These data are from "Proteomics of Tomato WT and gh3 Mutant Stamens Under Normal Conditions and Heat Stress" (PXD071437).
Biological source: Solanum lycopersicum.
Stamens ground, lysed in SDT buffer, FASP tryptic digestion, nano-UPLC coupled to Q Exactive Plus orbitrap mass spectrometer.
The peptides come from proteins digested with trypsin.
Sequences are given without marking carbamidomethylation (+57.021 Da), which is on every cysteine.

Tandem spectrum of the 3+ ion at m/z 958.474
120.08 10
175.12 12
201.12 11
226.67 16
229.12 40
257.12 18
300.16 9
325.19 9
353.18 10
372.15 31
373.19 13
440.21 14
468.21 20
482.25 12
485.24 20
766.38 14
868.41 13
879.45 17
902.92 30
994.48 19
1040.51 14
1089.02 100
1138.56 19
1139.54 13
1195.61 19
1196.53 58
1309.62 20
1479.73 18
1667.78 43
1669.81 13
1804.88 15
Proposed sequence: IDANALVPFQHGMGLISDDLYEEAVR - 99%
Modifications: none
Molecular formula: C127H197N33O41S
Backbone bonds with an ion: 15 of 25
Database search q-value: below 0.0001
Ion assignments:
120.08 → Imm-F
175.12 → y1
201.12 → a2
229.12 → b2
257.12 → internal ANA
300.16 → b3
372.15 → internal DANA
373.19 → internal PFQ
468.21 → b5-NH3
485.24 → b5
766.38 → y6
879.45 → y7
902.92 → y16²⁺
994.48 → y8
1040.51 → y18²⁺
1089.02 → y19²⁺
1138.56 → y20²⁺
1196.53 → y10
1309.62 → y11
1479.73 → y13
1667.78 → y15
1804.88 → y16